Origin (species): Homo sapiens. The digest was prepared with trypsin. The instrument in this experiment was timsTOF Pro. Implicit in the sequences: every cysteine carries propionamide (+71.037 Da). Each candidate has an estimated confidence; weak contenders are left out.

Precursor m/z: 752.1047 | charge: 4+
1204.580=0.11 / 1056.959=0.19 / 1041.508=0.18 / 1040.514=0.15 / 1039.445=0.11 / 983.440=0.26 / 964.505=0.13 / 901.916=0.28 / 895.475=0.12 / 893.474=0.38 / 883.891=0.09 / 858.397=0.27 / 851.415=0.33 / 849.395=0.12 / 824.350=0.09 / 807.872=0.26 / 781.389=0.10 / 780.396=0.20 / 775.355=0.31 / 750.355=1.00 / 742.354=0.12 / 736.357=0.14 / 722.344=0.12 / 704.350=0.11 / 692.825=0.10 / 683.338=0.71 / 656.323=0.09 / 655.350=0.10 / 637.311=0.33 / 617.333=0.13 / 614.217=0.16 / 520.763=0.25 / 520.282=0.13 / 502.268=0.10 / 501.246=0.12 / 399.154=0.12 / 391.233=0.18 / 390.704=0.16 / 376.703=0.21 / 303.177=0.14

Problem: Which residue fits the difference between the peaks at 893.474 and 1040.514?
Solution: A difference of 147.040 is observed; it matches methionine (M) with oxidation, residue mass 147.035.

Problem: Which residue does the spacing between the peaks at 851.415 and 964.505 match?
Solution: That is a gap of 113.090, so it matches leucine or isoleucine (L/I) (residue mass 113.084).

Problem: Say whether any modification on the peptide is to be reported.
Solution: Yes. The peptide carries the following: oxidation on M8 and deamidation on N15.

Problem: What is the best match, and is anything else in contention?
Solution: YKVEYPIM(+15.99)YSTDPEN(+0.98)GHIFNCIQR
Confidence: 0.95

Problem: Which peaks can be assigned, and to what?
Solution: 303.18 [y2+]; 390.70 [b6++]; 391.23 [b3+]; 399.15 [int PEN(+0.98)G]; 502.27 [b4-H2O+]; 520.28 [b4+]; 520.76 [b8++]; 637.31 [y10++]; 655.35 [a5+]; 683.34 [b5+]; 692.83 [y11-H2O++]; 704.35 [y5+]; 750.36 [y12++]; 780.40 [b6+]; 807.87 [y13++]; 849.40 [y14-H2O++]; 851.42 [y6+]; 858.40 [y14++]; 893.47 [b7+]; 901.92 [y15++]; 964.51 [y7+]; 983.44 [y16++]; 1040.51 [b8+]; 1041.51 [b8+ isotope]; 1056.96 [y17++]